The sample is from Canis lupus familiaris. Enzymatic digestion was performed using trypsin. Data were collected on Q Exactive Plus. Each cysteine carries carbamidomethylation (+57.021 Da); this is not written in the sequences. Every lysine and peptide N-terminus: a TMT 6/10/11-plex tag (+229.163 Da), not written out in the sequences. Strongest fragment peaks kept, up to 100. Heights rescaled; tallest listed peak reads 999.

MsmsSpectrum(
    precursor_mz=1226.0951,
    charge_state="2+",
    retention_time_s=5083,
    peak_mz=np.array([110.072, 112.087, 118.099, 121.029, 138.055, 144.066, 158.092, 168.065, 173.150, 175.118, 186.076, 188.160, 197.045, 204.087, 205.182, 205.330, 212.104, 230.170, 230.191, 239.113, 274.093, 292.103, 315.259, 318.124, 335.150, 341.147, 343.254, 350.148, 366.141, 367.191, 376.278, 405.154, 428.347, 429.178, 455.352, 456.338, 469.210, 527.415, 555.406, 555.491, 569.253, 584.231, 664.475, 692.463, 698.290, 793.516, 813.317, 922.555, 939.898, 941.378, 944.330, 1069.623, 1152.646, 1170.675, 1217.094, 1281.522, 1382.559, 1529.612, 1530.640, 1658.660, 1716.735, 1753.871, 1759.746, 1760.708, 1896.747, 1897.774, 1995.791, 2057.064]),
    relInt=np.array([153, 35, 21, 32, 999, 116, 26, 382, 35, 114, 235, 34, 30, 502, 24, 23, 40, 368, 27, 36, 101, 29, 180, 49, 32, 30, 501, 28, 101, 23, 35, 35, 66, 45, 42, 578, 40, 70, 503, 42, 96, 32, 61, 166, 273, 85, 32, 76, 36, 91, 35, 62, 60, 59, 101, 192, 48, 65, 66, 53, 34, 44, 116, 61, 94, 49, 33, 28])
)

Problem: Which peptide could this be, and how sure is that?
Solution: LLVHTEFTPNEQDEFSCR, confident

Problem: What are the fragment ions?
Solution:
175.118 → y1
335.150 → y2
569.253 → y4
698.290 → y5
813.317 → y6
941.378 → y7
1281.522 → y10
1382.559 → y11
1529.612 → y12
1658.660 → y13
1759.746 → y14
343.254 → b1
456.338 → b2
555.406 → b3
692.463 → b4
793.516 → b5
922.555 → b6
1069.623 → b7
1170.675 → b8
1753.871 → b13
158.092 → y1-NH3
318.124 → y2-NH3
405.154 → y3-NH3
584.231 → y9-NH3^2
939.898 → y15-H2O^2
1152.646 → b8-H2O
315.259 → a1
428.347 → a2
527.415 → a3
1217.094 → precursor-H2O^2
212.104 → internal PN
239.113 → internal HT
341.147 → internal PNE
110.072 → imm(H)
112.087 → imm(R-NH3)
230.170 → whole tag